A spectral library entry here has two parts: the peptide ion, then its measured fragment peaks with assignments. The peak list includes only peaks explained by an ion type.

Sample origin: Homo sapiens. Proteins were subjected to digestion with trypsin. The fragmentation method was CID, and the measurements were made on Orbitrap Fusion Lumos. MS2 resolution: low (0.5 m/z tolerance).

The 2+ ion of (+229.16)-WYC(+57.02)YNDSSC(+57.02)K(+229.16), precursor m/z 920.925
1) 376.35(8) "y1"
2) 388.28(7) "a1"
3) 416.34(21) "b1"
4) 536.31(8) "y2"
5) 551.39(5) "a2"
6) 579.37(18) "b2"
7) 623.40(8) "y3"
8) 692.38(2) "y4-H2O"
9) 710.44(100) "y4"
10) 739.44(15) "b3"
11) 825.45(13) "y5"
12) 874.52(5) "a4"
13) 902.60(13) "b4"
14) 903.46(3) "b4 isotope"
15) 912.32(19) "precursor-H2O++"
16) 939.55(14) "y6"
17) 1016.57(10) "b5"
18) 1102.55(21) "y7"
19) 1103.45(1) "y7 isotope"
20) 1114.56(2) "b6-NH3"
21) 1131.59(97) "b6"
22) 1132.64(5) "b6 isotope"
23) 1218.62(6) "b7"
24) 1244.59(2) "y8-H2O"
25) 1245.63(6) "y8-NH3"
26) 1262.67(31) "y8"
27) 1263.68(3) "y8 isotope"
28) 1287.62(2) "b8-H2O"
29) 1305.63(5) "b8"
30) 1408.70(2) "y9-NH3"
31) 1425.72(49) "y9"
32) 1426.58(6) "y9 isotope"
33) 1465.72(8) "b9"
Posterior probability: 99%

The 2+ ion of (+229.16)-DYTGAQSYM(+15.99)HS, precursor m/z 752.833
1) 390.17(19) "y3"
2) 609.24(17) "b3"
3) 640.26(15) "y5"
4) 700.40(69) "b10++"
5) 709.32(34) "a5"
6) 737.50(20) "b5"
7) 743.97(100) "precursor-H2O++"
8) 952.51(30) "b7"
9) 1115.58(55) "b8"
10) 1262.68(63) "b9"
Posterior probability: 99%

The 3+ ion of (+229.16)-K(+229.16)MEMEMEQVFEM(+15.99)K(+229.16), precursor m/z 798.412
1) 376.33(7) "y1"
2) 424.41(3) "b3++"
3) 523.41(7) "y2"
4) 554.60(12) "b5++"
5) 620.06(10) "b6++"
6) 652.41(10) "y3"
7) 653.40(3) "y3 isotope"
8) 684.31(14) "b7++"
9) 748.82(100) "b8++"
10) 871.44(5) "b10++"
11) 898.50(7) "y5"
12) 899.66(4) "y5 isotope"
13) 935.94(4) "b11++"
14) 1026.61(3) "y6"
15) 1367.76(4) "b7"
16) 1368.82(3) "b7 isotope"
Posterior probability: 99%

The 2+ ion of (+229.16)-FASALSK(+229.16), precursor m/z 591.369
1) 349.31(18) "a1"
2) 376.26(57) "y1"
3) 377.29(61) "b1"
4) 448.34(47) "b2"
5) 463.37(85) "y2"
6) 535.34(47) "b3"
7) 576.45(72) "y3"
8) 582.48(100) "precursor-H2O++"
9) 606.38(38) "b4"
10) 647.47(39) "y4"
11) 648.46(18) "y4 isotope"
12) 719.57(42) "b5"
13) 734.55(81) "y5"
14) 805.58(100) "y6"
Posterior probability: 95%